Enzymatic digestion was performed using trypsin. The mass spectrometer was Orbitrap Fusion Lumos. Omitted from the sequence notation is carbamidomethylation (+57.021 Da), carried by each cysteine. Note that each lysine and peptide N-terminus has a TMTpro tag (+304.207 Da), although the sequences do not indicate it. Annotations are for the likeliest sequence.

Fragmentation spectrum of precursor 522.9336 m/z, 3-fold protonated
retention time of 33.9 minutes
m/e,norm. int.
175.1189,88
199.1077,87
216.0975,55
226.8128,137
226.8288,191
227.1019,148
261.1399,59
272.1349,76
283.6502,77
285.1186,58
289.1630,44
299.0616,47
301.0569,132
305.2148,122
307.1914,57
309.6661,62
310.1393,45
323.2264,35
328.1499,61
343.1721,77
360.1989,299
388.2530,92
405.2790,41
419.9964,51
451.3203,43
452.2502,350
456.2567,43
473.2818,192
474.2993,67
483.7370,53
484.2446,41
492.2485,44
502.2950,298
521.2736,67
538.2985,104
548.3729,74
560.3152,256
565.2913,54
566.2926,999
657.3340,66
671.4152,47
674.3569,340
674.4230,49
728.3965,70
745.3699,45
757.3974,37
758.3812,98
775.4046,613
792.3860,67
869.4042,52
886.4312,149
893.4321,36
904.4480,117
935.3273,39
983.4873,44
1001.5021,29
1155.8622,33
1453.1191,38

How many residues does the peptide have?
11 residues in total.

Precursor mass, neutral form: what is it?
1565.779 Da, calculated as (m/z − 1.00728) × 3.

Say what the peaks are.
175.1189 y1; 289.1630 y2; 360.1989 y3; 473.2818 y4; 560.3152 y5; 674.3569 y6; 775.4046 y7; 904.4480 y8; 1001.5021 y9; 452.2502 b1; 566.2926 b2; 792.3860 b4; 893.4321 b5; 272.1349 y2-NH3; 343.1721 y3-NH3; 456.2567 y4-NH3; 657.3340 y6-NH3; 757.3974 y7-H2O; 758.3812 y7-NH3; 886.4312 y8-H2O; 983.4873 y9-H2O; 492.2485 y9-H2O^2; 502.2950 b2-CH4SO; 538.2985 a2; 199.1077 int. PE-CO; 216.0975 int. TN; 227.1019 int. PE; 310.1393 int. PET-H2O; 328.1499 int. PET; 305.2148 intact tag

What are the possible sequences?
* M[Oxidation]NPETNSIANR (prob. 99%)